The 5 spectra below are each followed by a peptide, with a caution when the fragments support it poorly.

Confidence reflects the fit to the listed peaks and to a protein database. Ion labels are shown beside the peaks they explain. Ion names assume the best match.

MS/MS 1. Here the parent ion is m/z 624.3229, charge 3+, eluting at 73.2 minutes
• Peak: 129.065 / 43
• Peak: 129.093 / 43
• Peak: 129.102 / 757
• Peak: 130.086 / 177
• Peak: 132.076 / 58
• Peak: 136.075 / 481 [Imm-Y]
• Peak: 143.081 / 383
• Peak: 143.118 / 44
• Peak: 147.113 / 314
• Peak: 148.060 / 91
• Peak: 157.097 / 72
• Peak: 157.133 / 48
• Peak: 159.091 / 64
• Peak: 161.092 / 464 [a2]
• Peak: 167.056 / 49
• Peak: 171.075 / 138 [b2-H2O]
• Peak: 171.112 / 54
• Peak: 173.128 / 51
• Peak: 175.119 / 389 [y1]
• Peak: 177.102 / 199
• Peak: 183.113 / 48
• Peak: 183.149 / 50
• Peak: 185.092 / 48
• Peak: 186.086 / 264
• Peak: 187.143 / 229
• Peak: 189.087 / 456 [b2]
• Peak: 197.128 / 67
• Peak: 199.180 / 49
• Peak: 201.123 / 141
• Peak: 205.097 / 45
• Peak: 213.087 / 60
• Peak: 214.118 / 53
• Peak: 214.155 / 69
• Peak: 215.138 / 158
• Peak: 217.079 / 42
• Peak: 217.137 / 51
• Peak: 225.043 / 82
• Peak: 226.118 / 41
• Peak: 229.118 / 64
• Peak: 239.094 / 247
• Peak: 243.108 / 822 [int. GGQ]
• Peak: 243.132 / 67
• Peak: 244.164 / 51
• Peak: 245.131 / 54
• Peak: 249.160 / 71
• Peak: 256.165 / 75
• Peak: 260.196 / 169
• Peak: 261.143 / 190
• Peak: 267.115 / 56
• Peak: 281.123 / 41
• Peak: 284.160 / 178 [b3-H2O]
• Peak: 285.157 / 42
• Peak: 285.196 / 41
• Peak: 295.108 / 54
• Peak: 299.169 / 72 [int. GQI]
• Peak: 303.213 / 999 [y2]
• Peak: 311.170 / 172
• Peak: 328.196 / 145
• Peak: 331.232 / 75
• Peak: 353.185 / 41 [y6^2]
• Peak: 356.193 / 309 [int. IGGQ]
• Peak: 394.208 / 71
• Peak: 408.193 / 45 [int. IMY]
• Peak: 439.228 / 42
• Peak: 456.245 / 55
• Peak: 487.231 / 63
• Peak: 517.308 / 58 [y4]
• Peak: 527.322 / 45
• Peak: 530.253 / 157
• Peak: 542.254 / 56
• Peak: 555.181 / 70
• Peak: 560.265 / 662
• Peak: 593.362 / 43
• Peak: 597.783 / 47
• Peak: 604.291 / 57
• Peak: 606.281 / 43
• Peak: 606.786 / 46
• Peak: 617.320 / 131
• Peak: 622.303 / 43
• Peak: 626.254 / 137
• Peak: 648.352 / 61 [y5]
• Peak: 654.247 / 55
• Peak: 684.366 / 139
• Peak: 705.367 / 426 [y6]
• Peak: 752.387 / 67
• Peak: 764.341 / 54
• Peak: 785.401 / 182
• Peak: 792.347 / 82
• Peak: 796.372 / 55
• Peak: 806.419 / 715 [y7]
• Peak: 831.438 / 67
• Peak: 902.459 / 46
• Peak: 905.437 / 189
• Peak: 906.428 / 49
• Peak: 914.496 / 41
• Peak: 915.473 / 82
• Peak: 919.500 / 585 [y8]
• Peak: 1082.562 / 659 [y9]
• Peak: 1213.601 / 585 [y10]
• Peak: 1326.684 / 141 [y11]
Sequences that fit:
#1 STIGGQIMYLTGMVDKR with an M+1 precursor 90%

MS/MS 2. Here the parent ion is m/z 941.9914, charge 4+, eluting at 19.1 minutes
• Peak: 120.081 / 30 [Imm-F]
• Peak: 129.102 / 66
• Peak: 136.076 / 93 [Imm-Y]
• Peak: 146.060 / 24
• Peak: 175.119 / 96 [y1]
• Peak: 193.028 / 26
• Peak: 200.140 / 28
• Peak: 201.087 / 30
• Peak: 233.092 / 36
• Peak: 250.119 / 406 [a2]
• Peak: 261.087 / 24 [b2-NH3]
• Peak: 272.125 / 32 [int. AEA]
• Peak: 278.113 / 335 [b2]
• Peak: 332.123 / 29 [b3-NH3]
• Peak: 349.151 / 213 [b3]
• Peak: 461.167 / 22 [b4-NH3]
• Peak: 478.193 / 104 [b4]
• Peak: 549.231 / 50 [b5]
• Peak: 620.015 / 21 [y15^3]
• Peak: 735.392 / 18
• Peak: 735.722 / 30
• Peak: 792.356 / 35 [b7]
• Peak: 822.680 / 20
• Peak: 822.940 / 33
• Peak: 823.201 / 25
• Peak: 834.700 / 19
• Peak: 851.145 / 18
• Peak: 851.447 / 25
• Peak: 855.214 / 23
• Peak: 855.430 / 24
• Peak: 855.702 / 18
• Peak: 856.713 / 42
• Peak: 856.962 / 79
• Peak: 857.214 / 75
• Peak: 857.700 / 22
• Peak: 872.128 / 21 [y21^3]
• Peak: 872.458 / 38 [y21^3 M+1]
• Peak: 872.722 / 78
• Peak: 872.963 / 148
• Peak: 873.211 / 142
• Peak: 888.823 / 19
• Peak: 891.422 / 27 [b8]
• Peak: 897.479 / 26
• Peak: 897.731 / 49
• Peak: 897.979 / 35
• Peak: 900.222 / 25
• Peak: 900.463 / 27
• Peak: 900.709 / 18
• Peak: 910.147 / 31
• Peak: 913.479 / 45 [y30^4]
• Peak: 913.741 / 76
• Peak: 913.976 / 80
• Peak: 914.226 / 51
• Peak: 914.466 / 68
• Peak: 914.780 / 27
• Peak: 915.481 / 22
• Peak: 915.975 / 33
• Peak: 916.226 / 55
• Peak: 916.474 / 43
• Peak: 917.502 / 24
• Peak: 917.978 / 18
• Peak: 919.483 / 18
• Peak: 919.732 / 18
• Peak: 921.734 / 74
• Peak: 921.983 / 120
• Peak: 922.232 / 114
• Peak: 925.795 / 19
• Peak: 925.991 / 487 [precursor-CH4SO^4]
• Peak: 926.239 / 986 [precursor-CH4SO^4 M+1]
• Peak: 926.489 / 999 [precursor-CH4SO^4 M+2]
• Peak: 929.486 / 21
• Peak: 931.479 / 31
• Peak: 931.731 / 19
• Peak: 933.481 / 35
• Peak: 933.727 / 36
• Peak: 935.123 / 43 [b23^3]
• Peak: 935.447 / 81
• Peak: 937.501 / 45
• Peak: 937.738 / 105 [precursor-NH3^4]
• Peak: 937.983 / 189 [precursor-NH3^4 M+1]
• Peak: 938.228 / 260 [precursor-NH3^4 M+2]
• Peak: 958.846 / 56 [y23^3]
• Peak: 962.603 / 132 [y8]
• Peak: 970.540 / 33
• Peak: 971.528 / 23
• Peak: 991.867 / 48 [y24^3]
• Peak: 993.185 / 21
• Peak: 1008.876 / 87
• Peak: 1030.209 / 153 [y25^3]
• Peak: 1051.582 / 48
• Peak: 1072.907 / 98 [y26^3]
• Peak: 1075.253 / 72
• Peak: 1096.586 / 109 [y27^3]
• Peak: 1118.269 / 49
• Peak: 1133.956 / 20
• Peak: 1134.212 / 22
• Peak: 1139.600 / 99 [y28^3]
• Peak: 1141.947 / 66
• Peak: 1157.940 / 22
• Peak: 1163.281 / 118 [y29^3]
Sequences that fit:
#1 NYAEAKDVFLGM(+15.99)FLYEYARRHPDYSVVLLLR 90%

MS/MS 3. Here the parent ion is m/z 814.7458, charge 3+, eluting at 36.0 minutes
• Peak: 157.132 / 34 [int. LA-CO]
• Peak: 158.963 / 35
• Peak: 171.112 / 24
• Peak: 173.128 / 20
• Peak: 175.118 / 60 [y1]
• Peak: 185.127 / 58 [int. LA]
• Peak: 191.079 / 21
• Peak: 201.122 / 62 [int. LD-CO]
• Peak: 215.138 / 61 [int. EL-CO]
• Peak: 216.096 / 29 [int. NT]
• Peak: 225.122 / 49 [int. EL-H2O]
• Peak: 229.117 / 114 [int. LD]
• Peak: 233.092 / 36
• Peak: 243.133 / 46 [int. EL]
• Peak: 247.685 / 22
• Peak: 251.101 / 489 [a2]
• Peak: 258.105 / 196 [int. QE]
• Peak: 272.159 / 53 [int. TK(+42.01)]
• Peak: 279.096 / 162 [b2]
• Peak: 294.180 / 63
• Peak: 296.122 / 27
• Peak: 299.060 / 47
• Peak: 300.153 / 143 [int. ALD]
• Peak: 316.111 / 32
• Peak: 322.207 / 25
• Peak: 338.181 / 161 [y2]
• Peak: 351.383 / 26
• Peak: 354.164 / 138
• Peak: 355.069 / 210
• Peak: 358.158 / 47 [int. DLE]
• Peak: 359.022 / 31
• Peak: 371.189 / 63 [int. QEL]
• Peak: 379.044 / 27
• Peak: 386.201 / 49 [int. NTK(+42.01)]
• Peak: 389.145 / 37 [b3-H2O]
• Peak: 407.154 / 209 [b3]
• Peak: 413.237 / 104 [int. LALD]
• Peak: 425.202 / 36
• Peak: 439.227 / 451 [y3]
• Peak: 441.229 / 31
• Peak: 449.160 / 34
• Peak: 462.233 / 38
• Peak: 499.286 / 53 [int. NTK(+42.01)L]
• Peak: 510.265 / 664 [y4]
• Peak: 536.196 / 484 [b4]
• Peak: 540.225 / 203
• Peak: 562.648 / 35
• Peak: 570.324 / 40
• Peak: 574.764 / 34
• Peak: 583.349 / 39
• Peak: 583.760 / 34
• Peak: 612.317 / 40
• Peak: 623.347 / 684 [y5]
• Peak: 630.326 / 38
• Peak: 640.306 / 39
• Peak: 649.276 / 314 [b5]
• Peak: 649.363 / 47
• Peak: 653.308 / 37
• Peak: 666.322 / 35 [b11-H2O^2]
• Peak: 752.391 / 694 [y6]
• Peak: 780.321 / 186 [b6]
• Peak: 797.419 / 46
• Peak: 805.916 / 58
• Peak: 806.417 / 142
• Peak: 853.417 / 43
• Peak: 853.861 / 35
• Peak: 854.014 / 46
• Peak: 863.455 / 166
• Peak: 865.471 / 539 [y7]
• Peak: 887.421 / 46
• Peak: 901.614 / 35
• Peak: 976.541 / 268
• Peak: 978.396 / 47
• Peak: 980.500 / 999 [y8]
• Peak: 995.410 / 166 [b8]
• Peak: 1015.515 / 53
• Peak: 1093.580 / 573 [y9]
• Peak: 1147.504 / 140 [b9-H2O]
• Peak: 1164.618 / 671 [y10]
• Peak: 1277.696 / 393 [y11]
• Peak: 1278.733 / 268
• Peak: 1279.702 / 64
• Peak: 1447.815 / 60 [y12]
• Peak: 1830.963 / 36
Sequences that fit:
#1 DYQELMNTK(+42.01)LALDLEIATYR 99%

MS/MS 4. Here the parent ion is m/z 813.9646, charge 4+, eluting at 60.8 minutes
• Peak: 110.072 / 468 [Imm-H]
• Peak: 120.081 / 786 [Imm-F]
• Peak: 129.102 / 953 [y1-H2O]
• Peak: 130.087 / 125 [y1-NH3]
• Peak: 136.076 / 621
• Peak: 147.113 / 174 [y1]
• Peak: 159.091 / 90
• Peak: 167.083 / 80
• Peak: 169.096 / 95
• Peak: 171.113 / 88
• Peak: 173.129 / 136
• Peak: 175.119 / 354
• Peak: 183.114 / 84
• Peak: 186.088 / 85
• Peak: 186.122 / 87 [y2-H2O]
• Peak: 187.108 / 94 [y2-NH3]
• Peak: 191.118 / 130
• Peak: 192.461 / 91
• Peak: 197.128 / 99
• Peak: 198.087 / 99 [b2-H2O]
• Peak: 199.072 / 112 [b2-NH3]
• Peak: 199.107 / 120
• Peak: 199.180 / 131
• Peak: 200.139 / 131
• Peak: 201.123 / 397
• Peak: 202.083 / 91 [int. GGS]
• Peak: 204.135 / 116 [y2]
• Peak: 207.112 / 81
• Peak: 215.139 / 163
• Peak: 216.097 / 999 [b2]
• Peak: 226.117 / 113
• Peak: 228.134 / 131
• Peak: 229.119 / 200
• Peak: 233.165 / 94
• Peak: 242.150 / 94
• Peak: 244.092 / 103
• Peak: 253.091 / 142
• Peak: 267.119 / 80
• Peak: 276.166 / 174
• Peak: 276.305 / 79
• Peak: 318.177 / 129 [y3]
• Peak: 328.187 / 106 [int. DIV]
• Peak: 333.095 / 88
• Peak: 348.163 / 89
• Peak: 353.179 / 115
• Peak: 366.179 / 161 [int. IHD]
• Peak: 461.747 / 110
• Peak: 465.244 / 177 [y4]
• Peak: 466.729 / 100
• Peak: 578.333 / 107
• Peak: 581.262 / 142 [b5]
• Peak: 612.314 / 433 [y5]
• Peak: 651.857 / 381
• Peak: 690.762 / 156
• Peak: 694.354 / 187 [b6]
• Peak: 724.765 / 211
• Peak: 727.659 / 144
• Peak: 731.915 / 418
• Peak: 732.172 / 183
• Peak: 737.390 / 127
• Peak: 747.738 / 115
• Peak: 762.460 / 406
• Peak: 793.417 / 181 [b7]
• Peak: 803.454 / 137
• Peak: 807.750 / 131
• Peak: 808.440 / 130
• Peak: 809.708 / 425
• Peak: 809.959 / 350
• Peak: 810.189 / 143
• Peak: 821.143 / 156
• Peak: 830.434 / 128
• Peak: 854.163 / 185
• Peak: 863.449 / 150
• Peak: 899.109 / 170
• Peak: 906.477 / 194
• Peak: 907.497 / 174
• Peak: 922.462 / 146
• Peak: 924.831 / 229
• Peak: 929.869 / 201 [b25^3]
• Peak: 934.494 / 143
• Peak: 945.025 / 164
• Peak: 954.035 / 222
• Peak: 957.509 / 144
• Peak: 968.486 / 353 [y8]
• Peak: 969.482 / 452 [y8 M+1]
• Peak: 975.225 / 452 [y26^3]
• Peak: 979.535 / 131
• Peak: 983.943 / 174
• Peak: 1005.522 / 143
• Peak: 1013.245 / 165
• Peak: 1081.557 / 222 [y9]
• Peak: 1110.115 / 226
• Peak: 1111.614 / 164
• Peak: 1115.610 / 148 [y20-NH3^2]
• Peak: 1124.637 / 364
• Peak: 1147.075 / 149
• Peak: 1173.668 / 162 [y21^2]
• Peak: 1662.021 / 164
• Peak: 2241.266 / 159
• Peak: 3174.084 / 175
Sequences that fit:
#1 SQIHDIVLVGGSTRIPKIQKLLQDFFNGK with an M+1 precursor 90%

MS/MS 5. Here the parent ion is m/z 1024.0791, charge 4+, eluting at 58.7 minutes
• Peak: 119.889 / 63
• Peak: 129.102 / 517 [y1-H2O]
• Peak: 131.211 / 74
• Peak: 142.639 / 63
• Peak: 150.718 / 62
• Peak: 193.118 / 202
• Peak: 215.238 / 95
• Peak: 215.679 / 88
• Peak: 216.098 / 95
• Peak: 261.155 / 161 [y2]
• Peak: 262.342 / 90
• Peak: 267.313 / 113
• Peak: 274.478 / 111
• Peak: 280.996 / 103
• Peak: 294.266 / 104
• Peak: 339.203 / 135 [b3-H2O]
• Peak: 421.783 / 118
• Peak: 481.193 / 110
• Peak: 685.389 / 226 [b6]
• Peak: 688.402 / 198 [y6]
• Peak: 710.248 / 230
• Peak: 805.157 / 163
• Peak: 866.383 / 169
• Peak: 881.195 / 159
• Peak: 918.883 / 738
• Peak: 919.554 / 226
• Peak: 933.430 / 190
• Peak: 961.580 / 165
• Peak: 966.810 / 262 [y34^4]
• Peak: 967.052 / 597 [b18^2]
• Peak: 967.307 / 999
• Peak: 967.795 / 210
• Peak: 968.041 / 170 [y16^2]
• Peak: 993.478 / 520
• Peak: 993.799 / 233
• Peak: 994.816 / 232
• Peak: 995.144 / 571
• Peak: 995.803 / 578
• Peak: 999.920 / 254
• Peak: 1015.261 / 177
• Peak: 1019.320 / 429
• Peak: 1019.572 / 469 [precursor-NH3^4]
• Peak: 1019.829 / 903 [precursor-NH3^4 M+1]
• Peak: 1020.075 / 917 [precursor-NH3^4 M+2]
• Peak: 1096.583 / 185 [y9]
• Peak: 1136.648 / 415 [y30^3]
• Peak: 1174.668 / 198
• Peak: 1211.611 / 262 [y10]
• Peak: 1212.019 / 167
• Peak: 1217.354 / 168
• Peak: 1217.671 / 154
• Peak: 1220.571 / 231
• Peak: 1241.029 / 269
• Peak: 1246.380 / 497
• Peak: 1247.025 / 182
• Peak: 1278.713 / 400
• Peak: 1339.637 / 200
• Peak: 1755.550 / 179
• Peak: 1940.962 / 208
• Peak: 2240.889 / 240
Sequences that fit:
#1 LDKSQIHDIVLVGGSTRIPKIQKLLQDFFNGKELNK with an M+1 precursor 60%
#2 something else 40%

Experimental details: The sample was prepared from Homo sapiens. The digestion used trypsin. Fragmented by HCD.